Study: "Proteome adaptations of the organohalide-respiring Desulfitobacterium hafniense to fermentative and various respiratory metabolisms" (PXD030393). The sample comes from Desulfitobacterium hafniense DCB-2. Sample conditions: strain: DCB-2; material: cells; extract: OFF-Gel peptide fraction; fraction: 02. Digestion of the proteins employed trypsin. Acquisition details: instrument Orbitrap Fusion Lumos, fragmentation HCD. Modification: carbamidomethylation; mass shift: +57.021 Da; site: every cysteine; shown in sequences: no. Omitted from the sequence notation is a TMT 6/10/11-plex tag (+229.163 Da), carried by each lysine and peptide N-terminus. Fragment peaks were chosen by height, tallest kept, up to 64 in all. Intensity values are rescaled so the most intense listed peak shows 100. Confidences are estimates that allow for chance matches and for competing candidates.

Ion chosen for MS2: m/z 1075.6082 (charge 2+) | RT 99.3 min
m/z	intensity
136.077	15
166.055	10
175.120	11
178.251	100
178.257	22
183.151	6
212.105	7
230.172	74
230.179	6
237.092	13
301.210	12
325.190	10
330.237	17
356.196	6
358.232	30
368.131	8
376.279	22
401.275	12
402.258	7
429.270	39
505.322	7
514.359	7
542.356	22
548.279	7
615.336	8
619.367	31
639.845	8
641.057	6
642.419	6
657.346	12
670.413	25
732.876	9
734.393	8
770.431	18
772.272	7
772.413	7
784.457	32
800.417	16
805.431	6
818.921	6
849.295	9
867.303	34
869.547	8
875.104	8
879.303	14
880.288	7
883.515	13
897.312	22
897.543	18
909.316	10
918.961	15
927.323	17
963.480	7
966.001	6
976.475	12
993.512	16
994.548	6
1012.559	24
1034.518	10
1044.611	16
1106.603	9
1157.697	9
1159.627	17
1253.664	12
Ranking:
  QAIQNIFISTADNEK	confident
Mods: only the fixed ones | Calculated mass: 2149.1785 Da | Explained intensity: 44% | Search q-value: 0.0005 | Protein match: Rubrerythrin (Dhaf_0382, B8G1S6) | Taxon: Desulfitobacterium hafniense | Neutral mass: 2149.202 Da | Specificity: one end was not made by the enzyme
Assignments:
  230.172 tag ion
  330.237 a1
  356.196 IQN internal
  358.232 b1
  376.279 y1
  401.275 a2
  429.270 b2
  505.322 y2
  514.359 a3
  542.356 b3
  619.367 y3
  642.419 a4
  670.413 b4
  734.393 y4
  784.457 b5
  805.431 y5
  869.547 a6
  897.543 b6
  993.512 y7
  1044.611 b7
  1106.603 y8
  1157.697 b8
  1253.664 y9